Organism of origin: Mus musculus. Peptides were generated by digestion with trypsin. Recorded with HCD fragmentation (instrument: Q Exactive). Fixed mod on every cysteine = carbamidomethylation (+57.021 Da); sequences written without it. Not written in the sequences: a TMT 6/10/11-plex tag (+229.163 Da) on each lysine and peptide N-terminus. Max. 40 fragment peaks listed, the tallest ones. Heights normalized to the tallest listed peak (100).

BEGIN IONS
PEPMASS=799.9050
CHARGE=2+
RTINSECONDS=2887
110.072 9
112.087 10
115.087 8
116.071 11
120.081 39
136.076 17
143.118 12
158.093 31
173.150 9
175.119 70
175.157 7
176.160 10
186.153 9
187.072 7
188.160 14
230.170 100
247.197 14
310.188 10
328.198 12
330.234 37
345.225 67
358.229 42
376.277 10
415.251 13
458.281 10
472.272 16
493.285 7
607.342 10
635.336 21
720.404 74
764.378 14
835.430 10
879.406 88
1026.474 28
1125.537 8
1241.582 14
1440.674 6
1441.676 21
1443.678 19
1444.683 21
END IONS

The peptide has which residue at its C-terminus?
Arginine, R.

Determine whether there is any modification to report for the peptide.
Modifications to report: none.

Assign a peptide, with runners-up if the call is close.
QGGYEDFVEGLR
Probability: 99%

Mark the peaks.
imm R-NH3 112.087; imm F 120.081; imm Y 136.076; y1-NH3 158.093; y1 175.119; int. EG 187.072; cleaved tag 230.170; y3-NH3 328.198; a1 330.234; y3 345.225; b1 358.229; b2 415.251; b3 472.272; a4 607.342; b4 635.336; y6 720.404; b5 764.378; y7 835.430; b6 879.406; b7 1026.474; b8 1125.537; y11 1241.582

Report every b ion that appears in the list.
b1, b2, b3, b4, b5, b6, b7 and b8.